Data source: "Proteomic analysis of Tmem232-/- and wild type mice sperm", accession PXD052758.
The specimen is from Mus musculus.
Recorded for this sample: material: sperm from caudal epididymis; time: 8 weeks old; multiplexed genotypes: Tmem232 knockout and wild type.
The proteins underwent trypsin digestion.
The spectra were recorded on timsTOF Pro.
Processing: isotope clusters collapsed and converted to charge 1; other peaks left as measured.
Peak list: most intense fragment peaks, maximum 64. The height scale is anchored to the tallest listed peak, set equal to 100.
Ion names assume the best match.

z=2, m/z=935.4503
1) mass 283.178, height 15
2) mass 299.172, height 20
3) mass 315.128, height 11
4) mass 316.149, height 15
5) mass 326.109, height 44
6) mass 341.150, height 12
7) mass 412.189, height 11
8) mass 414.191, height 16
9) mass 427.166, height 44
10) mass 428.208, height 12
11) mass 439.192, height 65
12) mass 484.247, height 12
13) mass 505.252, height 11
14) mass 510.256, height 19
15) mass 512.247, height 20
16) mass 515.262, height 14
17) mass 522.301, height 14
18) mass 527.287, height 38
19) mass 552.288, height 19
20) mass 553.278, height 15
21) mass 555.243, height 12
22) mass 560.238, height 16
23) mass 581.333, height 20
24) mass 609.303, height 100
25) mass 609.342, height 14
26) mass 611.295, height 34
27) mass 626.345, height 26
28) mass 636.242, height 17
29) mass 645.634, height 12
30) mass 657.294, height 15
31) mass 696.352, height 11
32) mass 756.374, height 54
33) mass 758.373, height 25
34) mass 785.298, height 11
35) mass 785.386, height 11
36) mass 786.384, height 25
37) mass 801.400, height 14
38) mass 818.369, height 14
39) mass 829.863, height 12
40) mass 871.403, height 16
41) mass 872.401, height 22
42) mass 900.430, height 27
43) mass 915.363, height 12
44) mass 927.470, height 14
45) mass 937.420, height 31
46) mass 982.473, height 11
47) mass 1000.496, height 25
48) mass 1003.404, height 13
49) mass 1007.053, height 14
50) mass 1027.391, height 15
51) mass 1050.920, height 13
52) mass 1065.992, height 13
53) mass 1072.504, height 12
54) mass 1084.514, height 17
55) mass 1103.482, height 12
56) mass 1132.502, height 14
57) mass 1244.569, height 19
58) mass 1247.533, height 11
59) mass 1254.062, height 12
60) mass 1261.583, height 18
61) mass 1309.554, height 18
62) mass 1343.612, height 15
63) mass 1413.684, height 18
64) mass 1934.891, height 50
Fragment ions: 299.172 (b3), 315.128 (GQE internal), 326.109 (y2), 428.208 (b4), 439.192 (y3), 510.256 (b5-NH3), 527.287 (b5), 552.288 (y4), 609.303 (y5), 626.345 (b6), 756.374 (y6), 786.384 (b7), 871.403 (y7), 900.430 (b8), 982.473 (b9-NH3), 1084.514 (y9), 1244.569 (b11-NH3), 1261.583 (b11), 1343.612 (y11), 1413.684 (b13-H2O)
Peptide: LGQEVVC[Carbamidomethyl]NVDFGLIC[Trioxidation]R, fairly confident, 85%
Elemental formula: C78H128N22O27S2
Share of listed intensity explained: 44%
Bond coverage: 12 of 15
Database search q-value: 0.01
Taxon: Mus musculus
Order not shown by the fragments: L1-Q3, C15-R16